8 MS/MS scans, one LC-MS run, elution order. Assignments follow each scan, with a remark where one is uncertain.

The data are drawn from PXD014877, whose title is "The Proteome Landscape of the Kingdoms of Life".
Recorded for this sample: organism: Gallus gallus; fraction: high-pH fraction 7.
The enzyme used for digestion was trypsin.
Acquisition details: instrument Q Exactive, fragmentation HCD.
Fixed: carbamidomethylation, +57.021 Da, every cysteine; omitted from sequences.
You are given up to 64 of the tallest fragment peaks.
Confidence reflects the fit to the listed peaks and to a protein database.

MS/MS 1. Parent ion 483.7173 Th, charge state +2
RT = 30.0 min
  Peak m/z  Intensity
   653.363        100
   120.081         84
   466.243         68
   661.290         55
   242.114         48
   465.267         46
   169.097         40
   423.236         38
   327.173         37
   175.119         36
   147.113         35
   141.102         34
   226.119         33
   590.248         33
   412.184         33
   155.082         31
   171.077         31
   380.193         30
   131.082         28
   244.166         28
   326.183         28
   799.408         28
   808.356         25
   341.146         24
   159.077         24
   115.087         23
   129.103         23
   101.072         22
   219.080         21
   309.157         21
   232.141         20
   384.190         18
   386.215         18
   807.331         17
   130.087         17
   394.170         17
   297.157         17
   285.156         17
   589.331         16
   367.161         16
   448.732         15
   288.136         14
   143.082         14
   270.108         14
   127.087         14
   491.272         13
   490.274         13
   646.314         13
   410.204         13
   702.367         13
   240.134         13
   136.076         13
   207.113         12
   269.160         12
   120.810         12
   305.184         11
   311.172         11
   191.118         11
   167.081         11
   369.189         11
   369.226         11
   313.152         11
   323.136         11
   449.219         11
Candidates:
1) ASFANEDGR, probability 99%
Fragment annotation: 120.08 imm. F | 661.29 y6+ | 175.12 y1+ | 590.25 y5+ | 131.08 a2+ | 808.36 y7+ | 159.08 b2+ | 232.14 y2+ | 288.14 b3-H2O+

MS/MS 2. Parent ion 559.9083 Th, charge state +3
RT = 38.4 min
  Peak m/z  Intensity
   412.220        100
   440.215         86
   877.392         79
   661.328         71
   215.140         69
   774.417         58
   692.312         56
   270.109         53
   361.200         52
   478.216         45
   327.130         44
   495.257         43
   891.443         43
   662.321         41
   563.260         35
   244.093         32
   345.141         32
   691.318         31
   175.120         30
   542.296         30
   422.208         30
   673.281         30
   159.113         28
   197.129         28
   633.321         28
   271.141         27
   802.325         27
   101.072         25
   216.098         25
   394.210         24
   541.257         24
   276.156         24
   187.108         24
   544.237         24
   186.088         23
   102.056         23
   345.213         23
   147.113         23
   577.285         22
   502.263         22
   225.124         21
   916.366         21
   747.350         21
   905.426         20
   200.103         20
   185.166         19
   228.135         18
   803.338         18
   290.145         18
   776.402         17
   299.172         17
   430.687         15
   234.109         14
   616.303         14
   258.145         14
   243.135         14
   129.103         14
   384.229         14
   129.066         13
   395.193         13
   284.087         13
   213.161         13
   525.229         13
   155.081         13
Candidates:
1) REEEEENAQSDWR, probability 90%
Protein's organism: Gallus gallus
Fragment annotation: 361.20 y2+ | 563.26 y4+ | 691.32 y5+ | 175.12 y1+ | 673.28 b5+ | 802.33 b6+ | 101.07 imm. Q | 544.24 b4+ | 102.06 imm. E | 916.37 b7+
Likely interfering peptide: ELGQDVSDEK [z=2] - 147.11 y1+ | 243.14 b2+ | 276.16 y2+ | 478.22 y4+ | 577.29 y5+ | 692.31 y6+ | 877.39 y8+

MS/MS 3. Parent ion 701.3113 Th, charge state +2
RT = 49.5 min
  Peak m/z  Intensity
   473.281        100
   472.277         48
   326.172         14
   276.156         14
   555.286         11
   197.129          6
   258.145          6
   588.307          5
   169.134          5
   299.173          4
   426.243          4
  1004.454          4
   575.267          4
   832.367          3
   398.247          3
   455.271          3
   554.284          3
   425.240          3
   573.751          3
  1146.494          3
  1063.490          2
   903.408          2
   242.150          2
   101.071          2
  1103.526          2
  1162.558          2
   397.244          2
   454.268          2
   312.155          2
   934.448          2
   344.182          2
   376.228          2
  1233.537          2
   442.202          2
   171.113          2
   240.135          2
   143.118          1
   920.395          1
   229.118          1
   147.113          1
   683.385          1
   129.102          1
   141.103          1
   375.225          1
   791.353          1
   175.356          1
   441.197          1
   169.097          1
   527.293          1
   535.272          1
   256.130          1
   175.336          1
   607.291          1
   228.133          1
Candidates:
1) APSPEEAAEESER, probability 90%
Protein's organism: Gallus gallus
Fragment annotation: 573.75 y10++ | 1146.49 y10+ | 1233.54 y11+ | 920.40 y8+ | 141.10 a2+ | 791.35 y7+ | 169.10 b2+ | 256.13 b3+ | 228.13 a3+

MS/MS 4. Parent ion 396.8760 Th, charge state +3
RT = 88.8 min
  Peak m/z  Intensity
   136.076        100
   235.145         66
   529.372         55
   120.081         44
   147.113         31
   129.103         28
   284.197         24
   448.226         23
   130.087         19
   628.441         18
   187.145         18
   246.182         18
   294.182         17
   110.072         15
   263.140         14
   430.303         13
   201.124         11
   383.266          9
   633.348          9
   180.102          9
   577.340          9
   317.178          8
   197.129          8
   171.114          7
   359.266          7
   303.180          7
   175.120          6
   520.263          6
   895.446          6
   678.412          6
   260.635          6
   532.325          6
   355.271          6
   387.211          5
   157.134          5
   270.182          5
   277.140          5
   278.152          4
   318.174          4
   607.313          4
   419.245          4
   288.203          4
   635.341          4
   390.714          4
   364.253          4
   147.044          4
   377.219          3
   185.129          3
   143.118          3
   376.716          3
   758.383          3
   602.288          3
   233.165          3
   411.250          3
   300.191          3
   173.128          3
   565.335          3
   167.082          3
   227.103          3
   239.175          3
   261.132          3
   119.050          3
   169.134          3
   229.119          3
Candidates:
1) HRPELFDFK, probability 98%
Protein's organism: Gallus gallus
Fragment annotation: 120.08 imm. F | 147.11 y1+ | 129.10 y1-H2O+ | 448.23 b7++ | 130.09 y1-NH3+ | 294.18 y2+ | 110.07 imm. H | 633.35 b5+ | 317.18 b5++ | 520.26 b4+ | 895.45 b7+ | 260.64 b4++ | 277.14 b2-NH3+ | 390.71 b6++ | 602.29 int(PELFD)

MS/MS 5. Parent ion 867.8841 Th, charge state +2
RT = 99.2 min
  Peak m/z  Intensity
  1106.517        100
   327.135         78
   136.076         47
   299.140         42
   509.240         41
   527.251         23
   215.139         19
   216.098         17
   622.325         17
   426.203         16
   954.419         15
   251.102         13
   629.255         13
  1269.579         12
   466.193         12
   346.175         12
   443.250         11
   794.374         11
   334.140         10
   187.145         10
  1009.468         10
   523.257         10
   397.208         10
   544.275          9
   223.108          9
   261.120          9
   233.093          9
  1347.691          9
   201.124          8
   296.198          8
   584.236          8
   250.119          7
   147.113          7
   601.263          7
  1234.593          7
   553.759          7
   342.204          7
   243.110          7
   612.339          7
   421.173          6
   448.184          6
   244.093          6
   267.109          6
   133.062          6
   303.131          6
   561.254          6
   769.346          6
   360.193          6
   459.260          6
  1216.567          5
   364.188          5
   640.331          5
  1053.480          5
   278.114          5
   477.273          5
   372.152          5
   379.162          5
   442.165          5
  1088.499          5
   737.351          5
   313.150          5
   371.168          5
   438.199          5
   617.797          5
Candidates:
1) YSTNYPSQSYFSYK, probability 99%
Protein's organism: Gallus gallus
Fragment annotation: 1106.52 y9+ | 136.08 imm. Y | 527.25 y4-NH3+ | 251.10 b2+ | 629.26 b5+ | 1269.58 y10+ | 466.19 b4+ | 794.37 y6+ | 334.14 b3-H2O+ | 1009.47 y8+ | 397.21 y3+ | 544.28 y4+ | 223.11 a2+ | 233.09 b2-H2O+ | 147.11 y1+ | 601.26 a5+ | 553.76 y9++ | 448.18 b4-H2O+ | 303.13 int(STN) | 379.16 int(TNY) | 1088.50 y9-H2O+ | 313.15 int(PSQ) | 438.20 a4+

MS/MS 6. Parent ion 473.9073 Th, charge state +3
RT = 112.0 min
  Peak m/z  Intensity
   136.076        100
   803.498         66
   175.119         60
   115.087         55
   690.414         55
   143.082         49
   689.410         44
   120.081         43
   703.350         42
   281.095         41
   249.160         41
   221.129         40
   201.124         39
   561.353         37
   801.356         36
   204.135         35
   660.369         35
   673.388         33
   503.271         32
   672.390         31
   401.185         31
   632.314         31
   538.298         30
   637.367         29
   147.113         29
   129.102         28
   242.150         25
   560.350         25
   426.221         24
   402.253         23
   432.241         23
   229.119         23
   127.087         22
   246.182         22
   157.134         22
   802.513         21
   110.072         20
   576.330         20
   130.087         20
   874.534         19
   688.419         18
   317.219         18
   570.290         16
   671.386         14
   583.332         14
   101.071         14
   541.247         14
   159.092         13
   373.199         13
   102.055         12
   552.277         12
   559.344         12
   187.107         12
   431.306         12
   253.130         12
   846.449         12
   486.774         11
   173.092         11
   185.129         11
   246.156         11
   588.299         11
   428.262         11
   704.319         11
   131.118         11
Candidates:
1) TFEGMSALHLSAR, probability 90%
Fragment annotation: 175.12 y1+ | 120.08 imm. F | 221.13 a2+ | 110.07 imm. H | 583.33 y5+ | 102.06 imm. E | 246.16 y2+ | 428.26 y4-H2O+

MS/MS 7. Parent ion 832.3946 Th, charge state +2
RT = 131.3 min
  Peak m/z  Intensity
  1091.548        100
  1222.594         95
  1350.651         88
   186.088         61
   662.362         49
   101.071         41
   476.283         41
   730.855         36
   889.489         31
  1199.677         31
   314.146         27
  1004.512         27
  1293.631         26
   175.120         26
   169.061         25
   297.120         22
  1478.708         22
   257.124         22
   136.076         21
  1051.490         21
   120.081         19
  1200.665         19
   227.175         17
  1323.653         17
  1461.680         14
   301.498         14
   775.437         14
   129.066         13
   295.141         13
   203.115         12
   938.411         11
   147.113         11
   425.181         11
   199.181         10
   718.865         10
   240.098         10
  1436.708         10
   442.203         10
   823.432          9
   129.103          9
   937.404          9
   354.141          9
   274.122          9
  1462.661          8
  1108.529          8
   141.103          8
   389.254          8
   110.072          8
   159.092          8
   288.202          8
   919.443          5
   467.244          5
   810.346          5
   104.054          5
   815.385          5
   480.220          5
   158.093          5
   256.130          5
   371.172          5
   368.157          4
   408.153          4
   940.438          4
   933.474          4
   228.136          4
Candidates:
1) GQQGAMSDNIWSTLR, probability 99%
Protein's organism: Gallus gallus
Fragment annotation: 1091.55 y9+ | 1222.59 y10+ | 1350.65 y12+ | 186.09 b2+ | 662.36 y5+ | 101.07 imm. Q | 476.28 y4+ | 730.86 y13-H2O++ | 889.49 y7+ | 314.15 b3+ | 1004.51 y8+ | 1293.63 y11+ | 175.12 y1+ | 169.06 b2-NH3+ | 297.12 b3-NH3+ | 1478.71 y13+ | 257.12 int(QQ) | 1461.68 y13-NH3+ | 775.44 y6+ | 129.07 int(GA) | 425.18 b5-NH3+ | 442.20 b5+ | 354.14 b4-NH3+ | 389.25 y3+ | 159.09 imm. W | 288.20 y2+ | 104.05 imm. M | 158.09 a2+ | 371.17 b4+ | 228.14 int(NI)

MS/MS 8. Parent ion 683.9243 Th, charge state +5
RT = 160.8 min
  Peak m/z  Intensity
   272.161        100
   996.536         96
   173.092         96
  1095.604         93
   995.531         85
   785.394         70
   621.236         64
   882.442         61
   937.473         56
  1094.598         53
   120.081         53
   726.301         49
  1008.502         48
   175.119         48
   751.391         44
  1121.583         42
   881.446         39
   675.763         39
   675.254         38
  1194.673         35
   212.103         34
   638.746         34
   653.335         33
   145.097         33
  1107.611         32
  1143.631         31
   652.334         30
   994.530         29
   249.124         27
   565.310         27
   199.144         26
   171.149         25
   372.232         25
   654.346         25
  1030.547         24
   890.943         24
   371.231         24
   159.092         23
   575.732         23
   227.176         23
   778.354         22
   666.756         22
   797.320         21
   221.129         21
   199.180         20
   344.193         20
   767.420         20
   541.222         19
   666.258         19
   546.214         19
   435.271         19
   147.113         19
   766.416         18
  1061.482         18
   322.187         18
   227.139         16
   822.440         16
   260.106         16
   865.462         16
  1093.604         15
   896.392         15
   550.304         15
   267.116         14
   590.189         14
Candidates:
1) HSTVHM[Oxidation]DEQCPLLAPNPGVAAIHDYADWVR, probability 60%
Fragment annotation: 785.39 y14++ | 621.24 b10++ | 726.30 b12++ | 175.12 y1+ | 1030.55 y19-H2O++ | 890.94 y16++ | 159.09 imm. W | 541.22 b9++ | 1061.48 y8+